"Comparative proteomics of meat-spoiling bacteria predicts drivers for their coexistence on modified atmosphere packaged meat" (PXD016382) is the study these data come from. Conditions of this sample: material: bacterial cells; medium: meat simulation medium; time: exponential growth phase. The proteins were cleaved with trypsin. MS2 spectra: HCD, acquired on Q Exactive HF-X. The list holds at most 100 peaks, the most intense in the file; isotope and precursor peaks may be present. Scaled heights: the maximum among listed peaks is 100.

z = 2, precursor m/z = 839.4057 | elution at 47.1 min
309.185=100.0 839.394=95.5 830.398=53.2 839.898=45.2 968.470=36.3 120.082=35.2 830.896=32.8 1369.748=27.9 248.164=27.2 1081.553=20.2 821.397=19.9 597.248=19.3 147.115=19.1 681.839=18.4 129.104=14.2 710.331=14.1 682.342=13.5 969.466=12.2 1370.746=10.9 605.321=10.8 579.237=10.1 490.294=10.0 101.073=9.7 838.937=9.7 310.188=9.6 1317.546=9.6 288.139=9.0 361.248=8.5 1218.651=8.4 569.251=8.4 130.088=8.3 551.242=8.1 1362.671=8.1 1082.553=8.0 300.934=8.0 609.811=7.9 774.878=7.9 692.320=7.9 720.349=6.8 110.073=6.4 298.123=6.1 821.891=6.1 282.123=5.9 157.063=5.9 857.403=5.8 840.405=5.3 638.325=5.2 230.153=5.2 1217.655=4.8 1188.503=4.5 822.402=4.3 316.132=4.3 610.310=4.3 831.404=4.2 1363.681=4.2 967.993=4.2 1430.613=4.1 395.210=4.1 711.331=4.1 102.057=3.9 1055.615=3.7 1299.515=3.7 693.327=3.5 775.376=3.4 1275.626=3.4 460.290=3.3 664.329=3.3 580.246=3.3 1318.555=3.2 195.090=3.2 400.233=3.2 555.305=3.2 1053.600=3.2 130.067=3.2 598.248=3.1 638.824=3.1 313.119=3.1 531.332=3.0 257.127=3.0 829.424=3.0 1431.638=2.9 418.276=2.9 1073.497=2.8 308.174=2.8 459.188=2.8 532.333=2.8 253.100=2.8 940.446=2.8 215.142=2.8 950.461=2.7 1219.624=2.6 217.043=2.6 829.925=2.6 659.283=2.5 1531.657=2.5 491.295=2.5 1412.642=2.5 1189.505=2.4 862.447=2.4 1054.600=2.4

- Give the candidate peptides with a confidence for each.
    EWSGHIFTDDELTK | confident, 99%

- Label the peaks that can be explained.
  102.057  a1
110.073  H immonium
120.082  F immonium
129.104  y1-H2O
130.088  y1-NH3
147.115  y1
195.090  int(GH)
215.142  int(LT)
230.153  y2-H2O
248.164  y2
282.123  int(SGH)
288.139  a2
298.123  b2-H2O
308.174  int(GHI)
316.132  b2
361.248  y3
395.210  int(SGHI)
490.294  y4
491.295  y4 M+1
569.251  a5
579.237  b5-H2O
597.248  b5
598.248  b5 M+1
605.321  y5
609.811  y10++
610.310  y10++ M+1
638.325  y11++
638.824  y11++ M+1
659.283  b11++
681.839  y12++
682.342  a6
692.320  b6-H2O
693.327  b6-H2O M+1
710.331  b6
711.331  b6 M+1
720.349  y6
774.878  y13++
775.376  y13++ M+1
821.397  y7
822.402  y7 M+1
830.398  p-H2O++
830.896  p-H2O++ M+1
831.404  p-H2O++ M+2
857.403  b7
940.446  b8-H2O
950.461  y8-H2O
968.470  y8
969.466  y8 M+1
1081.553  y9
1082.553  y9 M+1
1188.503  b10
1189.505  b10 M+1
1275.626  y11
1317.546  b11
1318.555  b11 M+1
1362.671  y12
1363.681  y12 M+1
1412.642  b12-H2O

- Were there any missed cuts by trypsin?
  Missed sites: 0.

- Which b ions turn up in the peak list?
  b2, b5, b6, b7, b10 and b11.